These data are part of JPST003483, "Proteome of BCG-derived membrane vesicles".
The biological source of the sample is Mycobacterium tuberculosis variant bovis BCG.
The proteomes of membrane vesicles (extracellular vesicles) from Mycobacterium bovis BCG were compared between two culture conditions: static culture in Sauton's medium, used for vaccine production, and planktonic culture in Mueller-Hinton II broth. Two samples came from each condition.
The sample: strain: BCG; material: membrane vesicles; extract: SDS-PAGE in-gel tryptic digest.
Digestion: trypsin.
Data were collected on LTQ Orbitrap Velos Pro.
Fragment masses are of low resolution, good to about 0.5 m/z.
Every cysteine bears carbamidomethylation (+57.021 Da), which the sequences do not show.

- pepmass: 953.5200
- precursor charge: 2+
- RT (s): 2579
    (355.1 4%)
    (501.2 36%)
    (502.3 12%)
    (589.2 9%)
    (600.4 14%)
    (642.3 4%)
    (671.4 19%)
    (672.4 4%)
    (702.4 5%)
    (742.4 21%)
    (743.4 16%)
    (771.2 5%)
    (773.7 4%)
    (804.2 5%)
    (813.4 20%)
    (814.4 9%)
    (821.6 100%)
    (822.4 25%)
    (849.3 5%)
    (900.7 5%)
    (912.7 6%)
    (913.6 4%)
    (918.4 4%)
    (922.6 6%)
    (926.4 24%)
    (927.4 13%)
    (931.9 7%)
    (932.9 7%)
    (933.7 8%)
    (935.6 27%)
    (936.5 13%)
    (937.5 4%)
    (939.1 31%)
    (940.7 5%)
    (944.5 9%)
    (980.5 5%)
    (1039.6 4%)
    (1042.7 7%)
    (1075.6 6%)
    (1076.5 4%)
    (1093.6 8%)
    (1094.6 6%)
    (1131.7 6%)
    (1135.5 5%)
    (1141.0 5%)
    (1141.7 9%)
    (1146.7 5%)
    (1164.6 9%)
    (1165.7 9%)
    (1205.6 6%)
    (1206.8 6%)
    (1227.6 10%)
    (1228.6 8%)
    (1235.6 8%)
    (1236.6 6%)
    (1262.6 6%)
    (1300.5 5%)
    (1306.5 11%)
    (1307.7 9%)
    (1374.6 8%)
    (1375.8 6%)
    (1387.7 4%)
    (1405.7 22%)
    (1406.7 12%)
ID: YTPGLFSTLLAAAVPAADK 99%
Molecular formula: C89H140N20O26
Marked peaks:
- 821.6: y17^2+
- 501.2: y5
- 926.4: y10
- 1405.7: b14
- 742.4: y8
- 813.4: y9
- 671.4: y7
- 600.4: y6
- 927.4: y10 iso1
- 1406.7: b14 iso1
- 502.3: y5 iso1
- 1227.6: y13
- 814.4: y9 iso1
- 1164.6: b11
- 944.5: precursor-H2O^2+
- 1093.6: b10
- 1374.6: y14
- 1235.6: b12
- 1228.6: y13 iso1
- 1094.6: b10 iso1
- 1375.8: y14 iso1
- 1236.6: b12 iso1
- 1075.6: b10-H2O
- 980.5: b9
- 849.3: b8-H2O
- 672.4: y7 iso1
- 1387.7: b14-H2O
- 1039.6: y11